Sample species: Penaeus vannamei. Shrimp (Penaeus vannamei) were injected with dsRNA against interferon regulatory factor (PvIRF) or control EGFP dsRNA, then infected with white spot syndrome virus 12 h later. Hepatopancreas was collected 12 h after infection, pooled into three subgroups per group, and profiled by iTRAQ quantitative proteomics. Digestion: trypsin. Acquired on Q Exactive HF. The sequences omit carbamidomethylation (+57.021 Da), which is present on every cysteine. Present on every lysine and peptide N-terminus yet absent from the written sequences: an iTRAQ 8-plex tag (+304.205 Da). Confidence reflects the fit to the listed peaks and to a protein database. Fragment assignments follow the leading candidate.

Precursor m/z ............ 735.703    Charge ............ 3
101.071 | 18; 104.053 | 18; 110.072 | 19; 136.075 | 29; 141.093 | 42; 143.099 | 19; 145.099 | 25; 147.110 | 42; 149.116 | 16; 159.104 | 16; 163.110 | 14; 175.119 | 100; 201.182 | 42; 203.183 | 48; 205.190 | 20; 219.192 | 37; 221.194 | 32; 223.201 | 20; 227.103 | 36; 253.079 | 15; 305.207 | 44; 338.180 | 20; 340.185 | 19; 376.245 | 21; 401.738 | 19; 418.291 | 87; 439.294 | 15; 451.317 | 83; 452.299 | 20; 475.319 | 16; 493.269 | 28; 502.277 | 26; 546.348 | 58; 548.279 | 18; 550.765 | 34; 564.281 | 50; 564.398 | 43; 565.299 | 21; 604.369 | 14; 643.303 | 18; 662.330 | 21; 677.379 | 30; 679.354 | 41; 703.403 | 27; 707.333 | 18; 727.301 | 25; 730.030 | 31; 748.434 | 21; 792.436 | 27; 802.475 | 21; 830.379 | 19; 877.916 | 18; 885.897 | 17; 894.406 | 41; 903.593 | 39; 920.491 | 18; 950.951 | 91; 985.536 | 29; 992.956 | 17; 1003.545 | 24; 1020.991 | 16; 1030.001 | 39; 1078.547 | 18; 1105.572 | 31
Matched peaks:
175.119	y1
338.180	y2
565.299	y4
679.354	y5
340.185	y5(2+)
792.436	y6
920.491	y7
1105.572	y9
830.379	y14(2+)
894.406	y15(2+)
418.291	b1
546.348	b2
748.434	b4
548.279	y4-NH3
662.330	y5-NH3
885.897	y15-NH3(2+)
730.030	precursor-NH3(3+)
101.071	immonium Q
104.053	immonium M
136.075	immonium Y
Rank 1: LQMAQSDANQINNLYR and a sodium ion in place of a proton (+21.982 Da), position not fixed by the fragments
Assignment confidence: 0.90
Measured neutral mass: 2204.087 Da